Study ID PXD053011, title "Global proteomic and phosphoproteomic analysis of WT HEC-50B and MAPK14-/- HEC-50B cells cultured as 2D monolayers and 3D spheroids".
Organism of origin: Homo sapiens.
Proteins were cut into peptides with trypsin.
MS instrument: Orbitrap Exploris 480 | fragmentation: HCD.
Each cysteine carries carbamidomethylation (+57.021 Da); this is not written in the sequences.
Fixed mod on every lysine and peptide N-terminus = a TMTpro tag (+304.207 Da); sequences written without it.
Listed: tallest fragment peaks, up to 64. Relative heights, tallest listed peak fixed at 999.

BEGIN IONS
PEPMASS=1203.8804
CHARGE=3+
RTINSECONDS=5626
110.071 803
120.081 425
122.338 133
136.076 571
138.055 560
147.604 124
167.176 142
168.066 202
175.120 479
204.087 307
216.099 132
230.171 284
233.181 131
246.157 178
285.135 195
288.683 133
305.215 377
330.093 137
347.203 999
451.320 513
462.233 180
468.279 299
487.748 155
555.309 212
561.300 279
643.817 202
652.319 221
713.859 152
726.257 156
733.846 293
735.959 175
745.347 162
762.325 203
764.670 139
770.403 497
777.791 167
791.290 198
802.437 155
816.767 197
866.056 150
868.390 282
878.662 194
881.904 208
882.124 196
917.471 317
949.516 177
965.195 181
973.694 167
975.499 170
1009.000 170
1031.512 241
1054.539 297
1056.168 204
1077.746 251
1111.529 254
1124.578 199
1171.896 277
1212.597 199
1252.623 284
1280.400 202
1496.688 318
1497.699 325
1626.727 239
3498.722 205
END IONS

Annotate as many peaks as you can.
175.120 is y1 +R | 246.157 is y2 +A | 347.203 is y3 +T | 462.233 is y4 +D | 561.300 is y5 +V | 802.437 is y7 +QL | 949.516 is y8 +F | 1252.623 is y11 +ESS | 1496.688 is y13 +ED | 881.904 is y15++ +HE | 468.279 is b1 +Y | 555.309 is b2 +S | 770.403 is b4 +SQ | 917.471 is b5 +F | 1031.512 is b7 +GG | 110.071 is immonium H | 120.081 is immonium F | 136.076 is immonium Y | 305.215 is whole tag | 1497.699 is y13 isotope

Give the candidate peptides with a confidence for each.
YSSQFGGGSQYAYFHEEDESSFQLVDTAR
Est. probability: 99%
Other possibilities: none found